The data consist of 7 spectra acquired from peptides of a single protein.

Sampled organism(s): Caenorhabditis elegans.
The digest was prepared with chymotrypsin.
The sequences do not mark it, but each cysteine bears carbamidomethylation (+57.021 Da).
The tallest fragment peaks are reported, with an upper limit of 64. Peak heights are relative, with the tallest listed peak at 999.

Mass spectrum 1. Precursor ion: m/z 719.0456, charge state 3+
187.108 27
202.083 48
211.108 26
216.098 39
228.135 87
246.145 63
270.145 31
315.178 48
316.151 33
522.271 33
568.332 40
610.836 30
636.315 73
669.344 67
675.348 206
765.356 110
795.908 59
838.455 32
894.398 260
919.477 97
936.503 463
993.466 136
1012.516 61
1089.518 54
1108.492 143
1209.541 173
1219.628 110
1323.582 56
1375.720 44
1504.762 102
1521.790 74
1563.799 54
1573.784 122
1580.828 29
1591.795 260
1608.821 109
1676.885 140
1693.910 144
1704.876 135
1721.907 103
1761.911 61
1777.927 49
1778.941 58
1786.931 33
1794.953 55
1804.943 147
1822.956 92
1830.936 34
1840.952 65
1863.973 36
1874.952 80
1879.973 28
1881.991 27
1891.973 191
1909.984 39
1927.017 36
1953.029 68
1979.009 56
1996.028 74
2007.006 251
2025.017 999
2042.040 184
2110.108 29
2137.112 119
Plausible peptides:
  ASRPRPVGDQRATESITSNL - very high, 99%
Explained peaks: 246.15 (y2); 1219.63 (y11); 1840.95 (y17); 315.18 (b3); 568.33 (b5); 936.50 (b9); 610.84 (b11++); 1521.79 (b14); 1608.82 (b15); 1721.91 (b16); 1822.96 (b17); 1909.98 (b18); 1012.52 (b19++); 228.14 (y2-H2O); 316.15 (y3-NH3); 919.48 (b9-NH3); 1375.72 (b13-NH3); 1504.76 (b14-NH3); 1591.80 (b15-NH3); 795.91 (b15-H2O++); 1704.88 (b16-NH3); 1804.94 (b17-H2O); 1891.97 (b18-H2O); 2007.01 (b19-NH3); 1580.83 (a15); 1693.91 (a16); 1794.95 (a17); 1881.99 (a18)

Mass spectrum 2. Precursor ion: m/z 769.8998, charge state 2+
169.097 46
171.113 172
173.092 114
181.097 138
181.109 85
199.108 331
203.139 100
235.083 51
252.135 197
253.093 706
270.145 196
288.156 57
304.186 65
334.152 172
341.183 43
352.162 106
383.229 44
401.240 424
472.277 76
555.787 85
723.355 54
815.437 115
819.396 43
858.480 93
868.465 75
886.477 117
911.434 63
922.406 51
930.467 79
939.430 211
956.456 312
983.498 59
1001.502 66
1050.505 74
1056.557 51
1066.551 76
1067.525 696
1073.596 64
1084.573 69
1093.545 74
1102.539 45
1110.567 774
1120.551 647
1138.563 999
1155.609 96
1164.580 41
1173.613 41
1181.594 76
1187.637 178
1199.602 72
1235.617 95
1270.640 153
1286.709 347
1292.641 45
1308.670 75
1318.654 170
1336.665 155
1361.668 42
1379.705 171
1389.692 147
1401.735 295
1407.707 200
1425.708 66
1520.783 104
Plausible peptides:
  HDVNTRSEKAPTAL - very high, 99%
Explained peaks: 203.14 (y2); 304.19 (y3); 401.24 (y4); 472.28 (y5); 1073.60 (y10); 1187.64 (y11); 1286.71 (y12); 1401.74 (y13); 253.09 (b2); 352.16 (b3); 723.36 (b6); 939.43 (b8); 1067.53 (b9); 1138.56 (b10); 1235.62 (b11); 1336.67 (b12); 1407.71 (b13); 383.23 (y4-H2O); 235.08 (b2-H2O); 334.15 (b3-H2O); 922.41 (b8-NH3); 1050.51 (b9-NH3); 1120.55 (b10-H2O); 1318.65 (b12-H2O); 1389.69 (b13-H2O); 911.43 (a8); 1110.57 (a10); 1308.67 (a12); 1379.71 (a13); 169.10 (int(AP)); 171.11 (int(PT-CO)); 173.09 (int(TA)); 181.10 (int(PT-H2O)); 199.11 (int(PT)); 252.14 (int(APT-H2O)); 270.15 (int(APT)); 341.18 (int(APTA))

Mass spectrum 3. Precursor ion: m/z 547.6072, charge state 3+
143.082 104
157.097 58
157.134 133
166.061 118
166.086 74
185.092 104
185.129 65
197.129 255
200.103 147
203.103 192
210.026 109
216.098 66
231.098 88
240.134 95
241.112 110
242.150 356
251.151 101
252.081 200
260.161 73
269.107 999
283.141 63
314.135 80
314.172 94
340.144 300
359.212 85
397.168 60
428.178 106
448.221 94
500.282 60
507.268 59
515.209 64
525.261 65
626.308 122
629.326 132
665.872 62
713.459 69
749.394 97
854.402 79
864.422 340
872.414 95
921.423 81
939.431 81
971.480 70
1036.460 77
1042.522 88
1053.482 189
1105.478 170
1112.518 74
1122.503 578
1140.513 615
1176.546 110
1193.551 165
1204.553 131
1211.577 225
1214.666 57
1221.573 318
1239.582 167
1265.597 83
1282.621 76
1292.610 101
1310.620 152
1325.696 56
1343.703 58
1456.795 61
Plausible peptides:
  MHAGKTPSENSVAAQL - very high, 99%
Explained peaks: 260.16 (y2); 269.11 (b2); 340.14 (b3); 397.17 (b4); 525.26 (b5); 626.31 (b6); 939.43 (b9); 1053.48 (b10); 1140.51 (b11); 1239.58 (b12); 1310.62 (b13); 242.15 (y2-H2O); 314.17 (y3-NH3); 921.42 (b9-H2O); 1036.46 (b10-NH3); 1122.50 (b11-H2O); 1221.57 (b12-H2O); 1292.61 (b13-H2O); 241.11 (a2); 1112.52 (a11); 1282.62 (a13); 143.08 (int(AA)); 157.10 (int(PS-CO)); 185.09 (int(PS)); 200.10 (int(AQ)); 314.14 (int(PSE)); 428.18 (int(PSEN)); 515.21 (int(PSENS))

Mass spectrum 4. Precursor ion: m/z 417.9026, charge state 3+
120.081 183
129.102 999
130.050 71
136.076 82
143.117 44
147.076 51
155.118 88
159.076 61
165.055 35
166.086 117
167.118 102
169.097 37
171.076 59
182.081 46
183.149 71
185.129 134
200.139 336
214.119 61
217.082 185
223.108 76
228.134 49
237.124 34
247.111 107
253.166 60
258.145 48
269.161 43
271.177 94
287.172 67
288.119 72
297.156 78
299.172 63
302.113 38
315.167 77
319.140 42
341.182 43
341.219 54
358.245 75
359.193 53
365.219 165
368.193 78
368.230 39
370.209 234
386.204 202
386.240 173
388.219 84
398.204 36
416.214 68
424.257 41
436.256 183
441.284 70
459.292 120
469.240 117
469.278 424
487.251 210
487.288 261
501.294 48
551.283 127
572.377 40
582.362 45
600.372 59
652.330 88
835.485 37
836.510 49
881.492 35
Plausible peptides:
  KSAVTITDAKAF - very high, 99%
Explained peaks: 166.09 (y1); 237.12 (y2); 365.22 (y3); 436.26 (y4); 551.28 (y5); 652.33 (y6); 287.17 (b3); 386.24 (b4); 487.29 (b5); 600.37 (b6); 269.16 (b3-H2O); 368.23 (b4-H2O); 469.28 (b5-H2O); 582.36 (b6-H2O); 358.25 (a4); 459.29 (a5); 572.38 (a6); 258.15 (int(SAV)); 271.18 (int(AKA)); 288.12 (int(TDA)); 315.17 (int(DAK)); 359.19 (int(SAVT)); 386.20 (int(DAKA)); 416.21 (int(TDAK)); 120.08 (immonium F)

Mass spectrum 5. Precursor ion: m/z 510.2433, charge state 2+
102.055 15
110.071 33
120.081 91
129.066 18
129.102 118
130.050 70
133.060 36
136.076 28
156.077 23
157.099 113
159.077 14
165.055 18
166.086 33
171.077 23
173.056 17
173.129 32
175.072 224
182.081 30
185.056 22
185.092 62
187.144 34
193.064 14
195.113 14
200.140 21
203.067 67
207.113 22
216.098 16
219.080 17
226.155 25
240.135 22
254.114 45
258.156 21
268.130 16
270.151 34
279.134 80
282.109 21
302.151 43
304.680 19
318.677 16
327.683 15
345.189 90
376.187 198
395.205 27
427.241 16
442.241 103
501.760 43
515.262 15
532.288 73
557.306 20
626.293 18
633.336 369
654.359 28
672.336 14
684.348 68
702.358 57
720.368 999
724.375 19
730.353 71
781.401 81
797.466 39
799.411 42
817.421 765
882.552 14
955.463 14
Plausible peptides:
  DSPSTRPPY - very high, 99%
Explained peaks: 182.08 (y1); 279.13 (y2); 376.19 (y3); 532.29 (y4); 633.34 (y5); 720.37 (y6); 817.42 (y7); 203.07 (b2); 515.26 (y4-NH3); 702.36 (y6-H2O); 799.41 (y7-H2O); 185.06 (b2-H2O); 282.11 (b3-H2O); 626.29 (b6-H2O); 175.07 (a2); 157.10 (int(SP-CO)); 185.09 (int(SP)); 195.11 (int(PP)); 258.16 (int(TR)); 345.19 (int(STR)); 442.24 (int(PSTR)); 136.08 (immonium Y)

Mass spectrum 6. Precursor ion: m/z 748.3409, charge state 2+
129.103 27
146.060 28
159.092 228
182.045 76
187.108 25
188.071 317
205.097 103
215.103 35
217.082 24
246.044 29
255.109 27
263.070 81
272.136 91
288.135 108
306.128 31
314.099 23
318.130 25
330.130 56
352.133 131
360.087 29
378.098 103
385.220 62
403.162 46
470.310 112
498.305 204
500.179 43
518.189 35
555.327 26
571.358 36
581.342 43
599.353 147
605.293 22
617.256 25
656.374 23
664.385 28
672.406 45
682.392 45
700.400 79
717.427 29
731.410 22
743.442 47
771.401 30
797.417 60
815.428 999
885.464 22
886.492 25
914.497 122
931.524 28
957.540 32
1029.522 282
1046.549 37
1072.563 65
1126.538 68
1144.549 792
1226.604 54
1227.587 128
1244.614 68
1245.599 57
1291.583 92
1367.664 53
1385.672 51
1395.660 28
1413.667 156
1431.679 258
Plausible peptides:
  RDLLTTDVDDM(ox)W - very high, 99%
Explained peaks: 205.10 (y1); 352.13 (y2); 272.14 (b2); 385.22 (b3); 498.31 (b4); 599.35 (b5); 700.40 (b6); 815.43 (b7); 914.50 (b8); 1029.52 (b9); 1144.55 (b10); 1291.58 (b11); 288.14 (y2-CH4SO); 403.16 (y3-CH4SO); 518.19 (y4-CH4SO); 617.26 (y5-CH4SO); 255.11 (b2-NH3); 581.34 (b5-H2O); 682.39 (b6-H2O); 797.42 (b7-H2O); 1126.54 (b10-H2O); 1227.59 (b11-CH4SO); 470.31 (a4); 571.36 (a5); 672.41 (a6); 187.11 (int(DV-CO)); 215.10 (int(DV)); 217.08 (int(TD)); 263.07 (int(DM(ox))); 318.13 (int(TTD)); 330.13 (int(DVD)); 378.10 (int(DDM(ox))); 159.09 (immonium W)

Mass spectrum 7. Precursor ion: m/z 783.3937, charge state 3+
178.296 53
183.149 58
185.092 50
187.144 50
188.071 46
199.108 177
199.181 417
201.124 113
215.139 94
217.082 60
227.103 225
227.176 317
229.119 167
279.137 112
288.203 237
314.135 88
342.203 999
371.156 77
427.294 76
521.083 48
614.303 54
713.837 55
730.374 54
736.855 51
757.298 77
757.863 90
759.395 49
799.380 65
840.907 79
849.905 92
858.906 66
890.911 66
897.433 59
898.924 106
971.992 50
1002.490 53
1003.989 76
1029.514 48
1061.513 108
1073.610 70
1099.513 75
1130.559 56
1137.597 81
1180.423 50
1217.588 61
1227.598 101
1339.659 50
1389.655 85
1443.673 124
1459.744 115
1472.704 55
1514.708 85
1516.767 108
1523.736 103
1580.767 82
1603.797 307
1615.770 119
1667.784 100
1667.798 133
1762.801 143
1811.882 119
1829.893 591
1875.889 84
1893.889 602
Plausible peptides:
  ILDLPESGPSSDSRVKSEATM(ox)L - very high, 99%
Explained peaks: 279.14 (y2); 1137.60 (y10); 1339.66 (y12); 713.84 (y13++); 1523.74 (y14); 1580.77 (y15); 1667.78 (y16); 898.92 (y17++); 1893.89 (y18); 1003.99 (y19++); 1061.51 (y20++); 227.18 (b2); 342.20 (b3); 215.14 (y2-CH4SO); 1459.74 (y14-CH4SO); 1516.77 (y15-CH4SO); 1603.80 (y16-CH4SO); 1829.89 (y18-CH4SO); 1875.89 (y18-H2O); 971.99 (y19-CH4SO++); 199.18 (a2); 314.14 (int(PES)); 371.16 (int(PESG))

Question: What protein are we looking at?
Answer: Nicalin (nra-2, A5JYX8).

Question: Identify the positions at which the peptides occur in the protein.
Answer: RDLLTTDVDDMW (84-95), HDVNTRSEKAPTAL (151-164), DSPSTRPPY (251-259), MHAGKTPSENSVAAQL (325-340), ILDLPESGPSSDSRVKSEATML (427-448), ASRPRPVGDQRATESITSNL (466-485), KSAVTITDAKAF (497-508).

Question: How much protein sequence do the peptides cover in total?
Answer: 19% coverage, from 105 of 563 residues.